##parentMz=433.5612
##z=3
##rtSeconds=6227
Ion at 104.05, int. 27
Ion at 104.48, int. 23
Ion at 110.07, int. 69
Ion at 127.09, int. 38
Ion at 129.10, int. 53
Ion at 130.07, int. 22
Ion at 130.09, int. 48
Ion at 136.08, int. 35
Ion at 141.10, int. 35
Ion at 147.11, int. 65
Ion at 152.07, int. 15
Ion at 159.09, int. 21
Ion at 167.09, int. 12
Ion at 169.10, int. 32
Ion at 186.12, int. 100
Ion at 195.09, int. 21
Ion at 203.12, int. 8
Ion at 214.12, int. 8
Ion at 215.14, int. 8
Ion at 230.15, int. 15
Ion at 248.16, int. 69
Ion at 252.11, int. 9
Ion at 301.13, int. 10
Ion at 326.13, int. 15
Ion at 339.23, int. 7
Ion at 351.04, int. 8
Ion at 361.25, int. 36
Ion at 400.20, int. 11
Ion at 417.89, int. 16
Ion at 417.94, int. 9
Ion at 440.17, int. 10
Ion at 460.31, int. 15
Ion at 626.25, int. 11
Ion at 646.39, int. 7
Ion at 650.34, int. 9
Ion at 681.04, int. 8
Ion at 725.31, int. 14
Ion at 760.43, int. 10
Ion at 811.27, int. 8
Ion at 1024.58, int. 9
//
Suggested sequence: NVMGHNWVLTK
Posterior probability: 99%
Modified residues: none
Chemical formula: C58H91N17O15S
Calculated mass: 1297.6601 Da
Precursor mass error: +1.3 ppm
Intensity explained: 68%
Cleavages seen: 7 of 10
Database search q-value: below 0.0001
Protein: Azurin (BB3856, P0A321)
Residues: 63-73
Precursor neutral mass: 1297.662 Da
Order not shown by the fragments: N1-V2, M3-H5
Labelled peaks: [(104.05, "immonium M"), (110.07, "immonium H"), (129.10, "y1-H2O"), (130.09, "y1-NH3"), (147.11, "y1"), (159.09, "immonium W"), (167.09, "int GH-CO"), (186.12, "a2"), (195.09, "int GH"), (214.12, "b2"), (215.14, "int LT"), (230.15, "y2-H2O"), (248.16, "y2"), (252.11, "int HN"), (301.13, "int NW"), (326.13, "int MGH"), (361.25, "y3"), (400.20, "int NWV"), (440.17, "int MGHN"), (460.31, "y4"), (646.39, "y5"), (760.43, "y6")]

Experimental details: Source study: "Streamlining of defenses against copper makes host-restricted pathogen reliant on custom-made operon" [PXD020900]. This one is from Bordetella bronchiseptica. The sample: material: cells; medium: Stainer-Scholte medium. Protein digestion was performed with trypsin. Which instrument? Q Exactive.